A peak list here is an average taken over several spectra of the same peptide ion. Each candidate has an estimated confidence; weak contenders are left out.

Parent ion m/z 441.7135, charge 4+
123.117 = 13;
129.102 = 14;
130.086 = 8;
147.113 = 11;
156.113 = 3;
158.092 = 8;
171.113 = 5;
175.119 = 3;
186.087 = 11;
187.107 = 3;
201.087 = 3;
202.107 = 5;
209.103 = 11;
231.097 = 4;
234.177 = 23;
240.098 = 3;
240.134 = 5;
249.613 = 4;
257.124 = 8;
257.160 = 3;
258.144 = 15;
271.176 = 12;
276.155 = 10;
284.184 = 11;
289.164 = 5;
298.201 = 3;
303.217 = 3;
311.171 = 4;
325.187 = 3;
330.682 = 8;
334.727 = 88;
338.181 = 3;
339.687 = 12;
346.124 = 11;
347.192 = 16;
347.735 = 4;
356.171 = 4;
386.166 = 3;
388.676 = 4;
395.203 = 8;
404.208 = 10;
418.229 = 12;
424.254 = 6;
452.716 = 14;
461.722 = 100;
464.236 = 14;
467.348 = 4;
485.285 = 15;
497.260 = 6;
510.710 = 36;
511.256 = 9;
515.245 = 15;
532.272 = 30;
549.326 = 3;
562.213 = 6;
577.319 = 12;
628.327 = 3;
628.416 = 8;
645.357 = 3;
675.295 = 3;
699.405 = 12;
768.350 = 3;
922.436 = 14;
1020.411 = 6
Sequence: S(ph)RTHLTEDVINAAEK [0.60]; else SRT(ph)HLTEDVINAAEK [0.40]
Species: Escherichia coli
Ions assigned under the best match: 147.113: y1 | 276.155: y2 | 347.192: y3 | 418.229: y4 | 532.272: y5 | 645.357: y6 | 562.213: b4 | 675.295: b5 | 388.676: b6²⁺ | 1020.411: b8 | 510.710: b8²⁺ | 129.102: y1-H2O | 130.086: y1-NH3 | 258.144: y2-H2O | 515.245: y5-NH3 | 628.327: y6-NH3 | 464.236: b4-H3PO4 | 577.319: b5-H3PO4 | 289.164: b5-H3PO4²⁺ | 339.687: b6-H3PO4²⁺ | 404.208: b7-H3PO4²⁺ | 922.436: b8-H3PO4 | 461.722: b8-H3PO4²⁺ | 511.256: b9-H3PO4²⁺ | 158.092: int. NA-CO | 186.087: int. NA | 201.087: int. AE | 231.097: int. TE | 257.124: int. NAA | 346.124: int. TED | 386.166: int. NAAE

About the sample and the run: This sample is of Escherichia coli origin. Precursors were fragmented using HCD.